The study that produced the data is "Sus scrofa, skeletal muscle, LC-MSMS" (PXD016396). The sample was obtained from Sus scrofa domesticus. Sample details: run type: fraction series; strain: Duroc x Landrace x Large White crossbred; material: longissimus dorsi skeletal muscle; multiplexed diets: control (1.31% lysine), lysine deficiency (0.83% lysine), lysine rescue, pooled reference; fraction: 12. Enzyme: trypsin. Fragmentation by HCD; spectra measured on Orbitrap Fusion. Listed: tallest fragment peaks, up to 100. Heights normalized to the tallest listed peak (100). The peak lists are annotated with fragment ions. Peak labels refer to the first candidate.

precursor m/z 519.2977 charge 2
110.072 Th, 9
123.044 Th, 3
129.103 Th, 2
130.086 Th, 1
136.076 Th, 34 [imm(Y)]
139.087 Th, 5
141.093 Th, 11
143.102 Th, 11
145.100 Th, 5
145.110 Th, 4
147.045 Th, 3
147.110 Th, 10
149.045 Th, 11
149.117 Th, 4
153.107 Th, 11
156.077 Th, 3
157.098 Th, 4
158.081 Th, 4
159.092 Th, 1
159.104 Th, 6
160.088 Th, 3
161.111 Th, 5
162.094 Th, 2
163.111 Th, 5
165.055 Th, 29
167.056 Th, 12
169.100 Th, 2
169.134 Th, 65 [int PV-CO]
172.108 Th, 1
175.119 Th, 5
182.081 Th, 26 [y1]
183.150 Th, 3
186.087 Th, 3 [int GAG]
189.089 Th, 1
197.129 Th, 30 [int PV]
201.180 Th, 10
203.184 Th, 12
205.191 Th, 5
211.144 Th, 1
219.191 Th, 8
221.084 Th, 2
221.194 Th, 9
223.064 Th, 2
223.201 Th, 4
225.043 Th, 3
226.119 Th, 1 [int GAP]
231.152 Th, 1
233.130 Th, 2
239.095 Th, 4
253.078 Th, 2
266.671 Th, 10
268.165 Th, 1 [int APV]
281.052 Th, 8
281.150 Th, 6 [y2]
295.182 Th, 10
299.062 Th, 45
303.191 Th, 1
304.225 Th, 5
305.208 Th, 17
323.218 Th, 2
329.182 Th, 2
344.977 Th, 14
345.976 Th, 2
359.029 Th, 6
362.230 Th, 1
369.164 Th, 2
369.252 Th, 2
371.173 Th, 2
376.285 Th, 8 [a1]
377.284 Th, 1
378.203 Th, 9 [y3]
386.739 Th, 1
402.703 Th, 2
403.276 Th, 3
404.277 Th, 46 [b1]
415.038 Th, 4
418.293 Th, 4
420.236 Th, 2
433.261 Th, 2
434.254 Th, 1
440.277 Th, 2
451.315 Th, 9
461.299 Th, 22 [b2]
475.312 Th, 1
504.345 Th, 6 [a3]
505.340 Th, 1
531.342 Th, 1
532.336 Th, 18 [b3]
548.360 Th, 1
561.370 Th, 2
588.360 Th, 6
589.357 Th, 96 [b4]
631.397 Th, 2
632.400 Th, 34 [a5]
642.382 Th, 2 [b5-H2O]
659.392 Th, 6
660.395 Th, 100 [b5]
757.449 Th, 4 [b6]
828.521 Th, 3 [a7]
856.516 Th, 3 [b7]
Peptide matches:
1. (itraq8)-VGAGAPVY [confident]
PTMs: an iTRAQ 8-plex tag on the N-terminus
Share of listed intensity explained: 55%
Cleavages seen: 7 of 7
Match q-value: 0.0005
Peptide ends: one end was not made by the enzyme
Order not fixed by the main ion series: none